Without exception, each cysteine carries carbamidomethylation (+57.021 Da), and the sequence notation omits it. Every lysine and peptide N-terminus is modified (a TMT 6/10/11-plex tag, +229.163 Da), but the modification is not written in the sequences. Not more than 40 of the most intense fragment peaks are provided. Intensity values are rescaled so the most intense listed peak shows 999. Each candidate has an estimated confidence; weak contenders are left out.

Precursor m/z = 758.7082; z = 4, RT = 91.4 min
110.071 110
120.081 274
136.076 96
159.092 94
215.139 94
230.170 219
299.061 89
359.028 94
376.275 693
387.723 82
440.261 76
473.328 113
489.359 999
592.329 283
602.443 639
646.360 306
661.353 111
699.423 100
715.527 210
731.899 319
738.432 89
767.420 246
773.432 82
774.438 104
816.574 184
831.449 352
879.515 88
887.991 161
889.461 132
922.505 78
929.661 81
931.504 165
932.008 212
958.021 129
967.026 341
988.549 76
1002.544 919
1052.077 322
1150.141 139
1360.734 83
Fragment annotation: 215.139 -> internal LT, 230.170 -> tag ion, 376.275 -> y1, 489.359 -> y2, 602.443 -> y3, 661.353 -> b4, 715.527 -> y4, 731.899 -> b9 2+, 767.420 -> b10 2+, 774.438 -> b5, 816.574 -> y5, 831.449 -> b11 2+, 887.991 -> b12 2+, 889.461 -> b6, 922.505 -> b13-H2O 2+, 929.661 -> y6, 931.504 -> b13 2+, 932.008 -> b13 2+ iso1, 958.021 -> b14-H2O 2+, 967.026 -> b14 2+, 1002.544 -> b15 2+, 1052.077 -> b16 2+, 1150.141 -> b18-H2O 2+
ID: TLCGLDESKAQLSAAVLTLLIK
Confidence in the match: 0.99
Mods: only the fixed ones
Theoretical neutral mass: 3030.7971 Da
Bonds covered: 16 of 21
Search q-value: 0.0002

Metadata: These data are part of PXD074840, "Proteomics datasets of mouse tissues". Sample organism: Mus musculus. Recorded for this sample: strain: C57BL/6N; sex: male and female mixed in TMT set. The protease used was trypsin. Data were collected with HCD fragmentation on Orbitrap Exploris 240.